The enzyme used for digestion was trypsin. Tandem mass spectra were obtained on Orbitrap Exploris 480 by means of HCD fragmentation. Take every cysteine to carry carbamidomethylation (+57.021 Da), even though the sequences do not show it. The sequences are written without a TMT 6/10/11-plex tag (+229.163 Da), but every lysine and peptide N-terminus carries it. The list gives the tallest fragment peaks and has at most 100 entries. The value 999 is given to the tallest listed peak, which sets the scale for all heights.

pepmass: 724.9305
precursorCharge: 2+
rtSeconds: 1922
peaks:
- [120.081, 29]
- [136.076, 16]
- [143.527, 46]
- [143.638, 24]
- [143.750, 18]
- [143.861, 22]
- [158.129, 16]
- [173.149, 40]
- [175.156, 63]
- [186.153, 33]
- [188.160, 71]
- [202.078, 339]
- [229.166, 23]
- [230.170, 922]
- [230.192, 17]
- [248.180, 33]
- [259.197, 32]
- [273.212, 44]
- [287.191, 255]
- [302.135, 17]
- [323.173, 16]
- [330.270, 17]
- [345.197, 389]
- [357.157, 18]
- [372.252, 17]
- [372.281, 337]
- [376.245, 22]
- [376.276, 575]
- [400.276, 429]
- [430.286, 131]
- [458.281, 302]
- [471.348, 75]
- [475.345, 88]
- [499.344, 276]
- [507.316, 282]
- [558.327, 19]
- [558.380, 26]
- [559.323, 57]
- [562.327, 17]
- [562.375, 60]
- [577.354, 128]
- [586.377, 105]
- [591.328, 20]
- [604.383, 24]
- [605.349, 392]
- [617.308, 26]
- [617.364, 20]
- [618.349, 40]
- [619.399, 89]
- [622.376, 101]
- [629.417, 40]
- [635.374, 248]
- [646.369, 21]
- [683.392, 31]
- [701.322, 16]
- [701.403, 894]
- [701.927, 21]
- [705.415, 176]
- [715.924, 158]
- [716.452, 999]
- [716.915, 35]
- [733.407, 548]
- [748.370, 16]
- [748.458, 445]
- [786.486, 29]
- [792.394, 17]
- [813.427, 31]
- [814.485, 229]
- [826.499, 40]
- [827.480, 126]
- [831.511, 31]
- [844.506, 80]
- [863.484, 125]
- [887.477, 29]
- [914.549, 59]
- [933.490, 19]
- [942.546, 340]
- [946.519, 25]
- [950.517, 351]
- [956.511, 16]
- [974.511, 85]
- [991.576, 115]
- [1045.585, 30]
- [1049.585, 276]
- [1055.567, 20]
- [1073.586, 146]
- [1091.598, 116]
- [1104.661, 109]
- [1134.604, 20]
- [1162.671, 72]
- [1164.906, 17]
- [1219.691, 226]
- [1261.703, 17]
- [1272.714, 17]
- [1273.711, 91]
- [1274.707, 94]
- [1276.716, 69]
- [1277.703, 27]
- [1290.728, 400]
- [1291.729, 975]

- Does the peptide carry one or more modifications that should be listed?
  No, none to report.

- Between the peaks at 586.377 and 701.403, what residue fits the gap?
  Taking the difference yields 115.026, in agreement with aspartate (D), residue mass 115.027.

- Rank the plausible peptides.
  GIVSDIQMK
Confidence: 0.99

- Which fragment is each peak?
  230.170 whole tag; 259.197 a_1; 287.191 b_1; 302.135 internal-VSD; 372.281 a_2; 376.276 y_1; 400.276 b_2; 471.348 a_3; 499.344 b_3; 507.316 y_2; 558.380 a_4; 586.377 b_4; 617.364 y_3-H2O; 618.349 y_3-NH3; 635.374 y_3; 683.392 b_5-H2O; 701.403 b_5; 715.924 precursor-H2O²⁺; 748.458 y_4; 814.485 b_6; 863.484 y_5; 914.549 a_7; 933.490 y_6-NH3; 942.546 b_7; 950.517 y_6; 1045.585 a_8; 1049.585 y_7; 1055.567 b_8-H2O; 1073.586 b_8; 1162.671 y_8